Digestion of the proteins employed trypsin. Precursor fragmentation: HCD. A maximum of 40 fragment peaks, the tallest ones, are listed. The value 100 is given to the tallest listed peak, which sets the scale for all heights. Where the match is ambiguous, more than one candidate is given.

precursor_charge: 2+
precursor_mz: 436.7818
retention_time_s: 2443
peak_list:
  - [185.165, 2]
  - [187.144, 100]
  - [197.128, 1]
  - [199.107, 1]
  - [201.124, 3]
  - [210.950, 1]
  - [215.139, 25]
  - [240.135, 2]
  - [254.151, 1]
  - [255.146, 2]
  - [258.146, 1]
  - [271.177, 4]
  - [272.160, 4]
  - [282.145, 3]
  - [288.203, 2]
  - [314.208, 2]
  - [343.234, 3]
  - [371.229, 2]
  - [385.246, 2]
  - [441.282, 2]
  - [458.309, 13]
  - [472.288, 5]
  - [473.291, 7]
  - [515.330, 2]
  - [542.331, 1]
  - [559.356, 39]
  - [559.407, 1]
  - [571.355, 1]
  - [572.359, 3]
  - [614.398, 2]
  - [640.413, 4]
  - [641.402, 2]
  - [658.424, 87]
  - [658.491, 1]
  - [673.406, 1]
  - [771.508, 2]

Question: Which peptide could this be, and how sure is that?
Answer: {"TIVTGLLR": "firm"}

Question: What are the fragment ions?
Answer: 187.144 a2, 658.424 y6, 559.356 y5, 215.139 b2, 458.309 y4, 271.177 y2-NH3, 640.413 y6-H2O, 272.160 internal-TGL, 201.124 internal-VT, 240.135 internal-VTG-H2O, 441.282 y4-NH3, 771.508 y7, 314.208 b3, 385.246 internal-TGLL, 371.229 internal-IVTG, 641.402 y6-NH3, 288.203 y2, 542.331 y5-NH3, 258.146 internal-VTG, 197.128 b2-H2O, 254.151 internal-TGL-H2O